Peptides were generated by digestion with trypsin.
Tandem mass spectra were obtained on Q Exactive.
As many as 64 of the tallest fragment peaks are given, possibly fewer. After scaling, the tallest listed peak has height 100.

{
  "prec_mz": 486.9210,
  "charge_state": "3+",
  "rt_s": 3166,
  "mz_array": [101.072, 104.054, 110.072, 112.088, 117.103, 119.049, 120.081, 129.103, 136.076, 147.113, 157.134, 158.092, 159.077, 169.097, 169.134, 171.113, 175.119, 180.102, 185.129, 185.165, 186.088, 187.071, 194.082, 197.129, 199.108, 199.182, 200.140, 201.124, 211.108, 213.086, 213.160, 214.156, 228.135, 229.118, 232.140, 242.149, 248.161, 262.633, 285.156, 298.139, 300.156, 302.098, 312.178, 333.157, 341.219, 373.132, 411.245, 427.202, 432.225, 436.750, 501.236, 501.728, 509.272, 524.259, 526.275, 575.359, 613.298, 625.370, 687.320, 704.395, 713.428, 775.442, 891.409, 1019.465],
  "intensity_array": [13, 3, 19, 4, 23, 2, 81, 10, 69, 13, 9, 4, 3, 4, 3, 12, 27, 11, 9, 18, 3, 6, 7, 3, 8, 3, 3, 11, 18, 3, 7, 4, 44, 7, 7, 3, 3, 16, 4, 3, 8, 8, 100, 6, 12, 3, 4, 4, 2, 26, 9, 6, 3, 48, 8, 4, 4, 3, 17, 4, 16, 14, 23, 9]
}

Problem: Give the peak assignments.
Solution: 312.178 [y2]; 120.081 [imm. F]; 136.076 [imm. Y]; 524.259 [y4]; 228.135 [b2]; 175.119 [y1]; 891.409 [y7]; 110.072 [imm. H]; 185.165 [int(IV-CO)]; 211.108 [b2-NH3]; 687.320 [y5]; 262.633 [y4^2]; 101.072 [imm. Q]; 341.219 [b3]; 501.236 [y8-H2O^2]; 1019.465 [y8]; 213.160 [int(IV)]; 333.157 [int(QGF)]; 501.728 [y8-NH3^2]; 214.156 [int(QI-CO)]; 158.092 [y1-NH3]; 112.088 [imm. R-NH3]; 285.156 [int(VQG)]; 427.202 [y3]; 200.140 [a2]; 213.086 [int(PD)]; 186.088 [int(QG)]; 625.370 [b6]; 242.149 [int(QI)]; 432.225 [int(VQGF)]

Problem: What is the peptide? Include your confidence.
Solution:
#1 VQIVQGFYPDHR	99%

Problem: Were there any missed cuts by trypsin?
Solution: No site was missed.

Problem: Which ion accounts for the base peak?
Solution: m/z 312.178 corresponds to y2, i.e. the last 2 residues (HR), charge 1+.

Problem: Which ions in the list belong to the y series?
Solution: y1, y2, y3, y4, y5, y7 and y8.

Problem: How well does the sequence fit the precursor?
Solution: From the calculated m/z, 486.9211, an error of -0.3 ppm follows.